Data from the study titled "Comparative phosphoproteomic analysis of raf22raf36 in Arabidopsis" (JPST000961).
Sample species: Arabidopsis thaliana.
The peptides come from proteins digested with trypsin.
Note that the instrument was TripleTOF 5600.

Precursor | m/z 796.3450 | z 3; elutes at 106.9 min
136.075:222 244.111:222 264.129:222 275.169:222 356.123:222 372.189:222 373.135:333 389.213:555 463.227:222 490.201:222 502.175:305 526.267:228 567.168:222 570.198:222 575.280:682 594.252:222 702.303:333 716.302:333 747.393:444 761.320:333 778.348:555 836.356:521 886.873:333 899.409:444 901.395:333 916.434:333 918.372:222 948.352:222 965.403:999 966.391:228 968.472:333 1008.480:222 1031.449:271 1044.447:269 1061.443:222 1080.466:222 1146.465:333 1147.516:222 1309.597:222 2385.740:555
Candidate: NEEELTSLDDYIENM(ox)GENQK, 99%
Modified residues: oxidation on M15 | Elemental formula: C97H151N25O43S | Mass error: +0.6 ppm | Share of listed intensity explained: 51% | Neutral mass: 2386.013 Da | Residues the ladder does not order: N1-E3, S7-L8, Y11-I12, N14-M15, G16-E17, Q19-K20
Explained peaks: y(2) at 275.17, y(3) at 389.21, y(5) at 575.28, y(7) at 836.36, y(8) at 965.40, y(15)++ at 886.87, b(3) at 373.14, b(4) at 502.18, b(6) at 716.30, b(8) at 916.43, b(9) at 1031.45, b(10) at 1146.47, y(3)-NH3 at 372.19, y(8)-CH4SO at 901.40, y(9)-NH3 at 1061.44, b(8)-NH3 at 899.41, immonium Y at 136.08